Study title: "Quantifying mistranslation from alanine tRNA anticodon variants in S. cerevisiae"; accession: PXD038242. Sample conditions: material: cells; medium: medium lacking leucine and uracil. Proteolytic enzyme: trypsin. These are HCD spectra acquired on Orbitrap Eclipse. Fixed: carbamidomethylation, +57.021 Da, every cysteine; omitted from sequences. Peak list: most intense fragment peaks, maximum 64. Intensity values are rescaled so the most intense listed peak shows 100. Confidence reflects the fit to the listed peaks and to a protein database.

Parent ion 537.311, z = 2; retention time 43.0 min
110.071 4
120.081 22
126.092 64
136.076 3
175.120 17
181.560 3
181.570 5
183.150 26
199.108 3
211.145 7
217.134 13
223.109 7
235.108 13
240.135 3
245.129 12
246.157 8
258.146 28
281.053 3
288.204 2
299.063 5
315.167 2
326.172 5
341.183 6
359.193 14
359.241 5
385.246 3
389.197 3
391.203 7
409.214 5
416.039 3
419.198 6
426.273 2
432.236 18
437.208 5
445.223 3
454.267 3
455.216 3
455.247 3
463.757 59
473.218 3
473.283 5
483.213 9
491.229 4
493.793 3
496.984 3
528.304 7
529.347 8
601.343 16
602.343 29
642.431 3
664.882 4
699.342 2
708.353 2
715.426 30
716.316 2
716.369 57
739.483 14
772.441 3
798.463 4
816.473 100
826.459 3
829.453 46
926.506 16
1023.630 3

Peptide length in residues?
8 residues long.

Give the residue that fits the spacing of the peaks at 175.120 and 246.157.
Gap 71.037: alanine (A), residue mass 71.037.

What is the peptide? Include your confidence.
1. SK[Acetyl]TLK[Acetyl]WAR (very likely, 90%)

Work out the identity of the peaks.
126.092 [immonium K(ac)-NH3] | 175.120 [y1] | 240.135 [b2-H2O] | 246.157 [y2] | 258.146 [b2] | 341.183 [b3-H2O] | 359.193 [b3] | 385.246 [int. K[Acetyl]TL] | 432.236 [y3] | 454.267 [b4-H2O] | 455.247 [b4-NH3] | 493.793 [y7(2+)] | 528.304 [p-H2O(2+)] | 602.343 [y4] | 715.426 [y5] | 798.463 [y6-H2O] | 816.473 [y6]

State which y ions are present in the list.
y1, y2, y3, y4, y5, y6 and y7.

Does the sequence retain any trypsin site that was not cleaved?
Count: 0.

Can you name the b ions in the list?
b2 and b3.